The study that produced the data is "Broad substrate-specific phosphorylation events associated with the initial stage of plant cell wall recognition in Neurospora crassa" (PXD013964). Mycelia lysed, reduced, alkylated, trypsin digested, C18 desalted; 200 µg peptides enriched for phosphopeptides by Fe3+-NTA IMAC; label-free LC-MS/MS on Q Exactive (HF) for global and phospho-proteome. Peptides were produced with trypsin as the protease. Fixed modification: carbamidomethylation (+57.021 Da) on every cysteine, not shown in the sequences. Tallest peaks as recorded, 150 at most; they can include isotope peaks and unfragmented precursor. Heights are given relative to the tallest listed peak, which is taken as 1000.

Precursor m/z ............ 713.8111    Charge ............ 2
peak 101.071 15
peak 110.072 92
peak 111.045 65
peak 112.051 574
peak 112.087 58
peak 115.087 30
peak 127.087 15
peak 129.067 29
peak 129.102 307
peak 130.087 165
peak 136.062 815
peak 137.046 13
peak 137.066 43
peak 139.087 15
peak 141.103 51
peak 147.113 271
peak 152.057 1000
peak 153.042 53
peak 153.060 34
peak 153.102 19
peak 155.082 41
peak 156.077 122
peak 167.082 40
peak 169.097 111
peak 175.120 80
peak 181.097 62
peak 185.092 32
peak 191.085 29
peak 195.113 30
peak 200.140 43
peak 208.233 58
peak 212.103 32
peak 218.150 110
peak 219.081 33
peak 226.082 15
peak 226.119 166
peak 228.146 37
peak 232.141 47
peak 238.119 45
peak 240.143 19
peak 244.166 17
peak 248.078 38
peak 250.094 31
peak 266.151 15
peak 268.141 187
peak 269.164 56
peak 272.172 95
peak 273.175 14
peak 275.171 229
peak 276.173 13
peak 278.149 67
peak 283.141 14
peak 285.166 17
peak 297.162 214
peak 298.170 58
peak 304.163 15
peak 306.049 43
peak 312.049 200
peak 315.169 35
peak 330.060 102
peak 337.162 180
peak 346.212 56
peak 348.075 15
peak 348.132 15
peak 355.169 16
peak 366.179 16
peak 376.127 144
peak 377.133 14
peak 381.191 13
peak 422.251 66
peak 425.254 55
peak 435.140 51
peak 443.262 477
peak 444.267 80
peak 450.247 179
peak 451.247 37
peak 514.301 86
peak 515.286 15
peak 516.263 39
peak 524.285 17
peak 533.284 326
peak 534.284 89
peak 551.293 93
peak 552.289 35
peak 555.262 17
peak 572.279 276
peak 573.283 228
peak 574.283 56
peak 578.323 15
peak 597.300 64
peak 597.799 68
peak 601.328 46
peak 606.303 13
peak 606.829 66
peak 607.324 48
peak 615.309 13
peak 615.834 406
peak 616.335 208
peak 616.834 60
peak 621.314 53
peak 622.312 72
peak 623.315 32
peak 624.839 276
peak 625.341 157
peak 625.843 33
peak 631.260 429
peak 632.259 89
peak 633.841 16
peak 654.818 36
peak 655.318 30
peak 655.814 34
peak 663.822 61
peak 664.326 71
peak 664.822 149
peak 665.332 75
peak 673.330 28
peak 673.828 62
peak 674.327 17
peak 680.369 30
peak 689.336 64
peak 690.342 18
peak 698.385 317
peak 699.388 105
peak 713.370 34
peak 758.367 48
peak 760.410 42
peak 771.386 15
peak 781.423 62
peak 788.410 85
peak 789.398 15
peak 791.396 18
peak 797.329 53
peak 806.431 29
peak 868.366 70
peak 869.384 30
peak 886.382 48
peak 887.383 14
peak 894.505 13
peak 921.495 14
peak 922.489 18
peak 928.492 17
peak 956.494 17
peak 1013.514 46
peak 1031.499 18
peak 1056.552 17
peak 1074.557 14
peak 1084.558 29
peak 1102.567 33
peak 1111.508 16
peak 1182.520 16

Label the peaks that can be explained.
y1+ = 147.113 | y2+ = 218.150 | y3+ = 275.171 | y4+ = 346.212 | y5+ = 443.262 | y6+ = 514.301 | y7+ = 601.328 | y8+ = 698.385 | b2+ = 268.141 | b3+ = 435.140 | y1-H2O+ = 129.102 | y1-NH3+ = 130.087 | y2-H2O+ = 200.140 | y8-H2O+ = 680.369 | y9-H3PO4+ = 781.423 | y10-H3PO4+ = 894.505 | b3-H3PO4+ = 337.162 | b4-H3PO4+ = 450.247 | b5-H3PO4+ = 631.260 | b8-H3PO4+ = 886.382 | a2+ = 240.143 | parent-H3PO4++ = 664.822 | internal-PAG = 226.119 | Imm-Q = 101.071 | Imm-R-NH3 = 112.087 | y3+ M+1 = 276.173 | y5+ M+1 = 444.267 | b4-H3PO4+ M+1 = 451.247 | b5-H3PO4+ M+1 = 632.259 | y8+ M+1 = 699.388 | b8-H3PO4+ M+1 = 887.383

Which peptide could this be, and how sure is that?
(pyro)-QRS(ph)IT(ph)PSAPAGAK [99%]

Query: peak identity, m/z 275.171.
m/z 275.171 is assigned as y3+, that is, the last 3 residues (GAK), charge 1+.

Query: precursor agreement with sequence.
The calculated value is m/z 713.8100, and the resulting error is +1.5 ppm.

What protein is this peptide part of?
SPT2-domain-containing protein (NCU00980, Q7SGE2), residues 233 to 245.